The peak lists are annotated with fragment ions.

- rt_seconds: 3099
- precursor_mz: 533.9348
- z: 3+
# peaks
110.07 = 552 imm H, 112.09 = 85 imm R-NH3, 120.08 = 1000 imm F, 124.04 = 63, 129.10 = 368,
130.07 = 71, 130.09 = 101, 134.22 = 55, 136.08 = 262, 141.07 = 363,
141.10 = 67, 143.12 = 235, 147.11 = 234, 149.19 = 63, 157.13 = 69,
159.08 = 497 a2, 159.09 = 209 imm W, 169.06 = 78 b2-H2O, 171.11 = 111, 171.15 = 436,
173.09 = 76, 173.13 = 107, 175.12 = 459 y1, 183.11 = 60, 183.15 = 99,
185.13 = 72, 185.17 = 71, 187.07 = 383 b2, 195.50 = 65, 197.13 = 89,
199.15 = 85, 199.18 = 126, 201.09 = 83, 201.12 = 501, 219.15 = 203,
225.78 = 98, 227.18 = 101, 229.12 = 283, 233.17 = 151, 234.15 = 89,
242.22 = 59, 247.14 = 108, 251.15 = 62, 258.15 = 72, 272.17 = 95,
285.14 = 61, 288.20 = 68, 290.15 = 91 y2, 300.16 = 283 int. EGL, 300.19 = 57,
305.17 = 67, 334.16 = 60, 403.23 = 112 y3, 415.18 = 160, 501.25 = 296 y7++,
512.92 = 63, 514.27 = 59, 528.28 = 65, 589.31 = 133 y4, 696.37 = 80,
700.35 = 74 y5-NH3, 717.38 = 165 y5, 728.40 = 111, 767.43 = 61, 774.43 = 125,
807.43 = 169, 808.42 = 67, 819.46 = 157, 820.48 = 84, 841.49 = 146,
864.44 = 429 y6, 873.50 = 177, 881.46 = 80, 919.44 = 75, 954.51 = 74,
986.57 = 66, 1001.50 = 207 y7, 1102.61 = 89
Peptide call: GEEGLIHFQWLDR
Conf.: 50%
Next best: GEEGLLHFQWLDR, 50%
These differ only by I and L, which have the same mass.

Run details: Origin (species): Triticum aestivum. Sample conditions: material: protoplasts; genotype: transient expression of TaSGT1-GFP; treatment: bait TaSGT1-GFP; time: 16 h after transfection; extract: immunoprecipitation eluate. Peptides were produced with trypsin as the protease. Peptides were fragmented with HCD.